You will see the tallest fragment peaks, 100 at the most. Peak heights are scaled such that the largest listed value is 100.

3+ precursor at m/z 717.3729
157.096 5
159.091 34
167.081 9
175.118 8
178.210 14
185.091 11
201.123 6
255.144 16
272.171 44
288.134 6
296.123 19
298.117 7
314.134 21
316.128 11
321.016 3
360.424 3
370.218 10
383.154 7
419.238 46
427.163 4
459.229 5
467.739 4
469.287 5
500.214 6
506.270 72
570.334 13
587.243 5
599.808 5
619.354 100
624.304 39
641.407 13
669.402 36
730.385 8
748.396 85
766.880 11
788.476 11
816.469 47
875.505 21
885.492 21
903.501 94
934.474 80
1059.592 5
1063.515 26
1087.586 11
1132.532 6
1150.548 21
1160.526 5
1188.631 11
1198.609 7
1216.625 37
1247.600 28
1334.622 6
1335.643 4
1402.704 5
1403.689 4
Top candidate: VNRVTVFSPSEWELSFPR
ID confidence: confident
Mods: none
Precursor mass error: +0.6 ppm
Explained intensity: 95%
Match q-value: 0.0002
Source protein: Geranylgeranyl reductase (MSMEI_0998, I7G7T9)
Residues: 71-88
Precursor neutral mass: 2149.097 Da
Residues the ladder does not order: V1-R3
Ion assignments: 175.118 (y(1)), 272.171 (y(2)), 419.238 (y(3)), 506.270 (y(4)), 619.354 (y(5)), 748.396 (y(6)), 934.474 (y(7)), 467.739 (y(7)(2+)), 1063.515 (y(8)), 1150.548 (y(9)), 1247.600 (y(10)), 624.304 (y(10)(2+)), 1334.622 (y(11)), 370.218 (b(3)), 469.287 (b(4)), 570.334 (b(5)), 669.402 (b(6)), 816.469 (b(7)), 903.501 (b(8)), 1087.586 (b(10)), 1216.625 (b(11)), 1402.704 (b(12)), 255.144 (y(2)-NH3), 730.385 (y(6)-H2O), 459.229 (y(7)-NH3(2+)), 1132.532 (y(9)-H2O), 885.492 (b(8)-H2O), 1198.609 (b(11)-H2O), 599.808 (b(11)-H2O(2+)), 641.407 (a(6)), 788.476 (a(7)), 875.505 (a(8)), 1059.592 (a(10)), 1188.631 (a(11)), 157.096 (int SP-CO), 167.081 (int SP-H2O), 185.091 (int SP), 201.123 (int VT), 288.134 (int EW-CO), 296.123 (int PSE-H2O), 298.117 (int EW-H2O), 314.134 (int PSE), 316.128 (int EW), 500.214 (int PSEW), 159.091 (W immonium)

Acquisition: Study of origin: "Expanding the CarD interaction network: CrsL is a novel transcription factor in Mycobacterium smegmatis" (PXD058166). organism=Mycolicibacterium smegmatis. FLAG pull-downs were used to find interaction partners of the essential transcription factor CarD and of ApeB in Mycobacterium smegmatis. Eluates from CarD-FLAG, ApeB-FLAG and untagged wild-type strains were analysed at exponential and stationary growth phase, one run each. Recorded for this sample: material: cells; genotype: wild type (untagged); time: stationary phase (24 h); medium: Middlebrook 7H9 with 0.2% glycerol and 0.05% Tween 80; extract: anti-FLAG immunoprecipitation eluate. The proteins were cleaved with trypsin. The mass spectrometer used was Orbitrap Fusion Lumos, with HCD as the fragmentation method.